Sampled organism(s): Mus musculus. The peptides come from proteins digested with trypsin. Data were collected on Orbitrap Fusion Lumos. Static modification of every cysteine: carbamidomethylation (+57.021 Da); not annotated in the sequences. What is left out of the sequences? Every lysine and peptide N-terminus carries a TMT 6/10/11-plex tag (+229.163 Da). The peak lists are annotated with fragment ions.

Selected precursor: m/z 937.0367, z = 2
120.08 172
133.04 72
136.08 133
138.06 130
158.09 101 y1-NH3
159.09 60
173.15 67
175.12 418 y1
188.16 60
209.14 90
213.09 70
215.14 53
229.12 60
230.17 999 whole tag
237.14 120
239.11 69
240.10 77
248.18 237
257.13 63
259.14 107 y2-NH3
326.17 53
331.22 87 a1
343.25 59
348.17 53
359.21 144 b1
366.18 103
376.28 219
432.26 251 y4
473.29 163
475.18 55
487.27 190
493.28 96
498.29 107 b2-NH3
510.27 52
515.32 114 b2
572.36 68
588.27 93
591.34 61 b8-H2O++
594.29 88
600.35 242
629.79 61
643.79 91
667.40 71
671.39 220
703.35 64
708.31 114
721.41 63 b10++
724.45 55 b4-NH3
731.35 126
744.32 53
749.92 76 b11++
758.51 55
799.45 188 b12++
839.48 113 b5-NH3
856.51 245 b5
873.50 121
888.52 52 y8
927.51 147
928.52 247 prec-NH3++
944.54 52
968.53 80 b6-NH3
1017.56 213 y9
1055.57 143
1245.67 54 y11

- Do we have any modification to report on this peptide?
  Nope.

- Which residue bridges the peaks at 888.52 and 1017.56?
  That is a gap of 129.04, so it matches glutamate (E) (residue mass 129.04).

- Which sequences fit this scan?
  1) ERLLDELTLEGVTR - 99%

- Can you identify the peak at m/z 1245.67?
  The identity of the m/z 1245.67 peak is y11: the last 11 residues (LDELTLEGVTR), charge 1+.